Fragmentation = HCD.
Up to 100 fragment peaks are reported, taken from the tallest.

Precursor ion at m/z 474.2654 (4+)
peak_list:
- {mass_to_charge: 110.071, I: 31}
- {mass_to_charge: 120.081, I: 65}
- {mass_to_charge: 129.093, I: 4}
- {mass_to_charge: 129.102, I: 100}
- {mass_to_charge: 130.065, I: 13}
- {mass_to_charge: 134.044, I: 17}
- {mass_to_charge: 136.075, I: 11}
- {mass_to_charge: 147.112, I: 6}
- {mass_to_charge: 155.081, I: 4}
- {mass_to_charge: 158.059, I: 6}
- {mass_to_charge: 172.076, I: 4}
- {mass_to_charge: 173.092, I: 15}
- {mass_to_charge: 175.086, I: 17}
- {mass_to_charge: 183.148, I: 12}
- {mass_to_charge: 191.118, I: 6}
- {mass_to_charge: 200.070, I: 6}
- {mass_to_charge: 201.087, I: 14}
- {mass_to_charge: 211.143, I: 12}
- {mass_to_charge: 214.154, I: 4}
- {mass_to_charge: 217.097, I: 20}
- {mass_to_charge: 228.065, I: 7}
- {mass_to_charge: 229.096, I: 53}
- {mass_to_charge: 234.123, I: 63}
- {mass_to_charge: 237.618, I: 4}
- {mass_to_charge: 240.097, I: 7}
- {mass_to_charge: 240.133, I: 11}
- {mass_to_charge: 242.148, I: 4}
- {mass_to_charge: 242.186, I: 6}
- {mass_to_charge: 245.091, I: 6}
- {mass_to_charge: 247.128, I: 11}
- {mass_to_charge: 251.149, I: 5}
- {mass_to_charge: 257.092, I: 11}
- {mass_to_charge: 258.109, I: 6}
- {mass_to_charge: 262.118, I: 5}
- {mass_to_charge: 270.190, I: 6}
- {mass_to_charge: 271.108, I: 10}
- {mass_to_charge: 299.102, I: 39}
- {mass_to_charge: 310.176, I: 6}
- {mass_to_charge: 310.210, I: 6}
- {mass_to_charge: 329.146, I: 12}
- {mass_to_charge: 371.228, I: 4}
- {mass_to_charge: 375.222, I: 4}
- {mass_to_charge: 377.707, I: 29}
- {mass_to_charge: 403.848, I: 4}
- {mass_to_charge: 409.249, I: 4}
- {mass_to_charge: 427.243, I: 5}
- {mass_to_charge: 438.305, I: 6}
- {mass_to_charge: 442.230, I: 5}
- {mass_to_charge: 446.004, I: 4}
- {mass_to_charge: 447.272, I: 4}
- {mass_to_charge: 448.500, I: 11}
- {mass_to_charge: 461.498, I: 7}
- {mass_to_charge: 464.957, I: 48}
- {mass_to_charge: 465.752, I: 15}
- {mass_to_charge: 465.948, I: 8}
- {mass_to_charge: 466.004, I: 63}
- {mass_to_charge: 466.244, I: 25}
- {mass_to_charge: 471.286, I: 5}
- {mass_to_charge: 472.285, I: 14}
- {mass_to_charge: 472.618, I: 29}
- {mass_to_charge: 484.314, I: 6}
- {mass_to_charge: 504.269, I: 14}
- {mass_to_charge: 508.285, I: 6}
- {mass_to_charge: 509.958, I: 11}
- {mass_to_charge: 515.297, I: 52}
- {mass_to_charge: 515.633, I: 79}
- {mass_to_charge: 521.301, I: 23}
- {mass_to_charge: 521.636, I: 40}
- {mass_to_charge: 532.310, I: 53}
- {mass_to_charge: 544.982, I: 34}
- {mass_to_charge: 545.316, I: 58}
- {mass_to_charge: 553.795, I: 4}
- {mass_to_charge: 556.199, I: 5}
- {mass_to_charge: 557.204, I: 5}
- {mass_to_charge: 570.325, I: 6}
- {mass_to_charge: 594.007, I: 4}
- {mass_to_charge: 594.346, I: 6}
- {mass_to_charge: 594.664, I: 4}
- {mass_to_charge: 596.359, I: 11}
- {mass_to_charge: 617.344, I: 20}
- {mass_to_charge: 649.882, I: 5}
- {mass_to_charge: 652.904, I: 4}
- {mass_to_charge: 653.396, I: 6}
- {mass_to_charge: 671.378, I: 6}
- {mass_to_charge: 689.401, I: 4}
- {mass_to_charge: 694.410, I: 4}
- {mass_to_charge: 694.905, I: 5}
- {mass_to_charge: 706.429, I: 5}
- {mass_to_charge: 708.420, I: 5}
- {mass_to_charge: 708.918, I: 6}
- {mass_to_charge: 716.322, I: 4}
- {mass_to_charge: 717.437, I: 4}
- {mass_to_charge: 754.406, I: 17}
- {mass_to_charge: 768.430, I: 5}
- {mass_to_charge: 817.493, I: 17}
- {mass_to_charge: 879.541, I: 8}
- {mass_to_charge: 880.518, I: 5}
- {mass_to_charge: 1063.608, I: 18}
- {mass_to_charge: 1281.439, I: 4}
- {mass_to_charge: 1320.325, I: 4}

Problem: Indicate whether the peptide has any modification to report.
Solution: No, there is none to report.

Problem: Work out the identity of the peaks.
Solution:
* 134.04 = y1
* 247.13 = y2
* 375.22 = y3
* 504.27 = y4
* 617.34 = y5
* 754.41 = y6
* 377.71 = y6 2+
* 427.24 = y7 2+
* 1063.61 = y9
* 532.31 = y9 2+
* 596.36 = y10 2+
* 652.90 = y11 2+
* 521.30 = y13 3+
* 544.98 = y14 3+
* 594.01 = y15 3+
* 262.12 = b2
* 708.42 = y12-NH3 2+
* 245.09 = b2-NH3
* 234.12 = a2
* 310.21 = PLV internal
* 329.15 = AEQ internal
* 371.23 = LEK internal
* 438.31 = KPLV internal
* 442.23 = AEQL internal
* 447.27 = PLVH internal
* 484.31 = LEKI internal
* 508.29 = HLEK internal
* 110.07 = immonium H
* 120.08 = immonium F
* 521.64 = y13 3+ 13C
* 545.32 = y14 3+ 13C
* 594.35 = y15 3+ 13C
* 708.92 = y12-NH3 2+ 13C

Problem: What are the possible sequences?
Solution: NFAEQLKPLVHLEKID
ID confidence: very high

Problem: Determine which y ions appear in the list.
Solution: y1, y2, y3, y4, y5, y6, y7, y9, y10, y11, y13, y14 and y15.

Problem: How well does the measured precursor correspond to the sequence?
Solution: Taking 474.2663 as the calculated m/z, the error equals -1.8 ppm.

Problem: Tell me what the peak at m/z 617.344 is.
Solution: The peak at m/z 617.344 is assigned to y5, which represents the last 5 residues (LEKID), charge 1+.

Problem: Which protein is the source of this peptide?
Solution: Mediator of RNA polymerase II transcription subunit 18 (MED18, Q9BUE0), residues 188 to 203.